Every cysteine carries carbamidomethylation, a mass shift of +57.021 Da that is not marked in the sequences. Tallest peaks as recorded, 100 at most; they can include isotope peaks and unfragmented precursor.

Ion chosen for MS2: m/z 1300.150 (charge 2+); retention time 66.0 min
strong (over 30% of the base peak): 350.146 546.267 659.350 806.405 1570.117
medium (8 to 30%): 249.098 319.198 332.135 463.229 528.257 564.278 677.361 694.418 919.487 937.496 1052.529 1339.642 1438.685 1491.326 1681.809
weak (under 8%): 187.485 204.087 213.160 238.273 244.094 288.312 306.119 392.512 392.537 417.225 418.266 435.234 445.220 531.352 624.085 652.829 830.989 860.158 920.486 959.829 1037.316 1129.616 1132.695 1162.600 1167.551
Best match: (-17.03)-QHTLTLEINQVTADDGGEYLVTAK
Confidence in the match: 99%
Mods: cyclisation to pyroglutamate on the N-terminus
Monoisotopic mass: 2598.2813 Da
Order not shown by the fragments: Q1-H2, N9-V11, T12-A13, G16-E18, T22-K24
Fragment annotation:
| m/z | ion |
|---|---|
| 319.198 | y3+ |
| 418.266 | y4+ |
| 531.352 | y5+ |
| 694.418 | y6+ |
| 937.496 | y9+ |
| 1052.529 | y10+ |
| 1167.551 | y11+ |
| 1339.642 | y13+ |
| 249.098 | b2+ |
| 350.146 | b3+ |
| 463.229 | b4+ |
| 564.278 | b5+ |
| 677.361 | b6+ |
| 806.405 | b7+ |
| 919.487 | b8+ |
| 332.135 | b3-H2O+ |
| 445.220 | b4-H2O+ |
| 546.267 | b5-H2O+ |
| 659.350 | b6-H2O+ |
| 435.234 | a4+ |
| 213.160 | int LV |
| 244.094 | int GGE |
| 920.486 | b8+ M+1 |

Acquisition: organism=Schistosoma mansoni. Conditions of this sample: material: esophageal fragment; time: adult, 45 days after mouse infection. The proteins were cleaved with trypsin.